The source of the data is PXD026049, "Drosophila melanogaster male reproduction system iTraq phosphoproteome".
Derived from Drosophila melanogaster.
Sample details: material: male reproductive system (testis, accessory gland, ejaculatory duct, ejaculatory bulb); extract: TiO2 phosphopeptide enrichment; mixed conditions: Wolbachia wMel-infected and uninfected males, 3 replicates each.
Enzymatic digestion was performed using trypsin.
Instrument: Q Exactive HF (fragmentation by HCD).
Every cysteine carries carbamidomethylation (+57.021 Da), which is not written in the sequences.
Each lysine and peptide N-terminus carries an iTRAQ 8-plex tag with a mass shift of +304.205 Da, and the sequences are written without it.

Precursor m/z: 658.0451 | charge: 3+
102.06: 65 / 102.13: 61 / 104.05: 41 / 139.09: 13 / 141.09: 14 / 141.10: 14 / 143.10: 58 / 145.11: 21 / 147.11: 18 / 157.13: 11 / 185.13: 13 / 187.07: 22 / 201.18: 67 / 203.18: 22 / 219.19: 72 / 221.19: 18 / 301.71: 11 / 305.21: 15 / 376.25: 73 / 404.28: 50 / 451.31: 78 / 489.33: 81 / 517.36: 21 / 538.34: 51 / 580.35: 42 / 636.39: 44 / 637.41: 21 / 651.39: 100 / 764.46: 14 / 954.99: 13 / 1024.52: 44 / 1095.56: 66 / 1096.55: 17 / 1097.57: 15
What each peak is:
451.31: y1
580.35: y2
651.39: y3
376.25: b1
489.33: b2
636.39: b3
1024.52: b7
1095.56: b8
157.13: internal-AL-CO
185.13: internal-AL
187.07: internal-GE
102.06: imm(E)
305.21: cleaved tag
Candidates, best first: {"AIFGESDALIAEK": "confident"}
Monoisotopic mass: 1971.1138 Da | Mass error: -0.2 ppm | Bond coverage: 8 of 12 | Source protein: Triosephosphate isomerase (Tpi, P29613) | Species: Drosophila melanogaster | Precursor neutral mass: 1971.113 Da